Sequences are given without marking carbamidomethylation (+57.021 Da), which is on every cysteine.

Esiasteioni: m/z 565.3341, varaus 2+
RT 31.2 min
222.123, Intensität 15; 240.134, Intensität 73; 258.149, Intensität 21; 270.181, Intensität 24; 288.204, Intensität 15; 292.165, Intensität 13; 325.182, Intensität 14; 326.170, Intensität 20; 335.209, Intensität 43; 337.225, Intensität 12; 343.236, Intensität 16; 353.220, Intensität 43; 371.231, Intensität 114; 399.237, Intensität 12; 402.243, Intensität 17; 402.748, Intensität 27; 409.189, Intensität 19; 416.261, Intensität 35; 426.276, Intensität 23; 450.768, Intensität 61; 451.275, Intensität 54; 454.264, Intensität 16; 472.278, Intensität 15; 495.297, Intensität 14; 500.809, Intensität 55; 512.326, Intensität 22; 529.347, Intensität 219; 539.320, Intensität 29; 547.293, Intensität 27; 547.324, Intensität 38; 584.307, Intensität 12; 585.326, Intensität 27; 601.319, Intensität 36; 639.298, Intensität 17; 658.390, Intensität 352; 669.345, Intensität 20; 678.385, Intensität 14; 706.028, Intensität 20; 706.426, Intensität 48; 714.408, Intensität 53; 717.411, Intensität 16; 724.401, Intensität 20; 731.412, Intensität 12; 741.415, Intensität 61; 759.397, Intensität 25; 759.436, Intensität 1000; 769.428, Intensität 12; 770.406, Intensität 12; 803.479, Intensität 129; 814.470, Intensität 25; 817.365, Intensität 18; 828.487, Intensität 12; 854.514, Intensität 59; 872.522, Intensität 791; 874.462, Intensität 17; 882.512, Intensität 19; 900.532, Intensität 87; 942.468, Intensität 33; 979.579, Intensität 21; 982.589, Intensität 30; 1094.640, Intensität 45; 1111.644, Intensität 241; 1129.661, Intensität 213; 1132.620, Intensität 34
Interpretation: EKLTELQLR (0.99)
Modified residues: none
Formula: C49H88N14O16
Monoisotopic mass: 1128.6503 Da
Precursor mass error: +3.0 ppm
Measured neutral mass: 1128.654 Da
Residues the ladder does not order: L8-R9
Explained peaks: y2 at 288.20, y3 at 416.26, y4 at 529.35, y5 at 658.39, y6 at 759.44, y7 at 872.52, y8(2+) at 500.81, b2 at 258.15, b3 at 371.23, b4 at 472.28, b5 at 601.32, b6 at 714.41, y3-NH3 at 399.24, y4-NH3 at 512.33, y6-H2O at 741.42, y7-H2O at 854.51, b2-H2O at 240.13, b3-H2O at 353.22, b4-H2O at 454.26, a3 at 343.24, precursor at 1129.66

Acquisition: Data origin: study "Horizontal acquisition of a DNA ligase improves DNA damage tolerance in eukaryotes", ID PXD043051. In terms of species, the sample is from Adineta vaga. Sample conditions: material: whole animal soluble protein extract. The digestion used trypsin. Which instrument? timsTOF Pro.